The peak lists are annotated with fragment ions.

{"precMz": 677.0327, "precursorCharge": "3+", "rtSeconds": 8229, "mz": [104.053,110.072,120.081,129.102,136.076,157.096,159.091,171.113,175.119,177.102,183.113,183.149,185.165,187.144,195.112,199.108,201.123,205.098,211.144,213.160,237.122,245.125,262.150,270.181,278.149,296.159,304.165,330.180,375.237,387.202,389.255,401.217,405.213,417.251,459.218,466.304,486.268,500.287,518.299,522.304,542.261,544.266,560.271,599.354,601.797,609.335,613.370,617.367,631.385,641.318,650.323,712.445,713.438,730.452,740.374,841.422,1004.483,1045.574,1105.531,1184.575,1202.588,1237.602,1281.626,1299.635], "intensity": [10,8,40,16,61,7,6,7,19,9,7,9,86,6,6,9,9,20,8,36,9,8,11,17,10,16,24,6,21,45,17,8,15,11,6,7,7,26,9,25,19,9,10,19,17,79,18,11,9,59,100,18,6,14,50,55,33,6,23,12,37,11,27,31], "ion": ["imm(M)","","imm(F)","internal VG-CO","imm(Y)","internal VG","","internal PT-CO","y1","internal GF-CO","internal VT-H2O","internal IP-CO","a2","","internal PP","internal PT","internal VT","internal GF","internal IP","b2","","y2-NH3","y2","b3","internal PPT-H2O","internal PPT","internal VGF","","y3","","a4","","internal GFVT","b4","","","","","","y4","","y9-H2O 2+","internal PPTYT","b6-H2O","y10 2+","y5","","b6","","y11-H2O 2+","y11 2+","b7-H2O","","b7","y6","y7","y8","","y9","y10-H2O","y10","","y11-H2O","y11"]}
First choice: LVGFVTIPPTYTMSFLSR
Match confidence: near certain
Modifications: none; Calculated mass: 2028.0754 Da; Error: +0.4 ppm; Explained intensity: 84%; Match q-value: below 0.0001; Organism: Mus musculus; Precursor neutral mass: 2028.076 Da

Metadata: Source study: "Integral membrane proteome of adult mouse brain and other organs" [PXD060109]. The specimen is from Mus musculus. The sample: genotype: wild type; material: kidney; extract: integral membrane fraction (carbonate-extracted); time: adult. Proteins were subjected to digestion with trypsin.